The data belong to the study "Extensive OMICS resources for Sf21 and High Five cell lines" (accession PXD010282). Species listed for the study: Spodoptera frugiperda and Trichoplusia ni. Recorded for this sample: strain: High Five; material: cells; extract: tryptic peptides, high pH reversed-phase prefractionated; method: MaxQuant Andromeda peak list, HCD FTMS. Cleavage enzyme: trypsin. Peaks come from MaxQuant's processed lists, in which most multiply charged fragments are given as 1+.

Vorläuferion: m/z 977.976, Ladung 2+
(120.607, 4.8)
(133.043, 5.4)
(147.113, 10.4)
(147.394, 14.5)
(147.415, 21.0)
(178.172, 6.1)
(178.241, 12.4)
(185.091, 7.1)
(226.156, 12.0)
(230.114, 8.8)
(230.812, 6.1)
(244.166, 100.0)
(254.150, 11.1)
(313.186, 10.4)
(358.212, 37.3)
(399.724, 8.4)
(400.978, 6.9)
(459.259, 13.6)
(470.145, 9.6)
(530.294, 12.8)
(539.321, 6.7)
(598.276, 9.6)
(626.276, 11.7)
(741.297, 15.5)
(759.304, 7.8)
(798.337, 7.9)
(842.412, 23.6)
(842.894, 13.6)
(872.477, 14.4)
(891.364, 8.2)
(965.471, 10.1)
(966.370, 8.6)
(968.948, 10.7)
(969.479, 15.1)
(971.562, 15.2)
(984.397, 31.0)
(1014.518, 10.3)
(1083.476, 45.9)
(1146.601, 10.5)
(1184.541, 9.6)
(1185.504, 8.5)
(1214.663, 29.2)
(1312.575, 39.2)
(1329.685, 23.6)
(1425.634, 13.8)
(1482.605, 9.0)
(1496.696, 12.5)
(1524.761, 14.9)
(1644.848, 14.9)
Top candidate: GTLC(cam)GHN(deam)GWVTQIATNPK
How sure: very strong
Could also be: none close
Chemical formula: C84H131N25O27S | Theoretical neutral mass: 1953.9367 Da | Bond coverage: 11 of 17 | From protein: Small ribosomal subunit protein RACK1 (LOC118272196, A0A2H1WAA4) | Taxon: Spodoptera frugiperda | Neutral mass: 1953.937 Da | Residues the ladder does not order: G1-L3, C4-H6, G8-W9, T11-Q12
Matched peaks:
133.043: imm C(cam)
147.113: y1
226.156: y2-H2O
230.114: internal TQ
244.166: y2
254.150: b3-H2O
313.186: internal QIA
358.212: y3
459.259: y4
470.145: internal C(cam)GHN(deam)
530.294: y5
598.276: a6
626.276: b6
741.297: b7
842.412: y15^2
872.477: y8
966.370: b9-H2O
969.479: precursor-NH3^2
971.562: y9
984.397: b9
1083.476: b10
1214.663: y11
1312.575: b12
1329.685: y12
1425.634: b13
1496.696: b14